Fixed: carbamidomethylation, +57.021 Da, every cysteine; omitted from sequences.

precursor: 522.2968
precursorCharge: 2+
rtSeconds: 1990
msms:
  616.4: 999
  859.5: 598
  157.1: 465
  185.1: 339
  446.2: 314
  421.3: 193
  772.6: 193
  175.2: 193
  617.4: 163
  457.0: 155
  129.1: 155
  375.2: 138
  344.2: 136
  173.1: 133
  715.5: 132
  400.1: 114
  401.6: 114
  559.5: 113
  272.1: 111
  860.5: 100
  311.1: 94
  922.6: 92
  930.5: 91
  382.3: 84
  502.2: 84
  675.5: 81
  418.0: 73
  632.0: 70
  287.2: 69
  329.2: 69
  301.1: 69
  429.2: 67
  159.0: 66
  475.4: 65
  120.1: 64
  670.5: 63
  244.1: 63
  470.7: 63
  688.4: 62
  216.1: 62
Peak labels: y1 (175.2); y3 (375.2); y4 (446.2); y5 (559.5); y6 (616.4); y7 (715.5); y8 (772.6); y9 (859.5); y10 (930.5); b2 (185.1); b3 (272.1); b4 (329.2); y2-17 (287.2); y4-17 (429.2); y9-18^2 (421.3); y10-18^2 (457.0); b4-18 (311.1); a2 (157.1); a3 (244.1); a4 (301.1); y6 iso1 (617.4); y9 iso1 (860.5)
Assignment: LASGVGIAAER [0.99]
Chemical formula: C44H78N14O15
Calculated mass: 1042.5771 Da
Bonds covered: 9 of 10

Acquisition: The biological material was derived from Methylorubrum extorquens PA1. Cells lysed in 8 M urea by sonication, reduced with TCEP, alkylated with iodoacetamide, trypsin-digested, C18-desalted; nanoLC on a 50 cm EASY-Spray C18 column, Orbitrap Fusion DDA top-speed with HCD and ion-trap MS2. The digesting enzyme was trypsin. For these measurements the instrument was Orbitrap Fusion and fragmentation was done by HCD. Fragment m/z values are accurate only to about 0.5.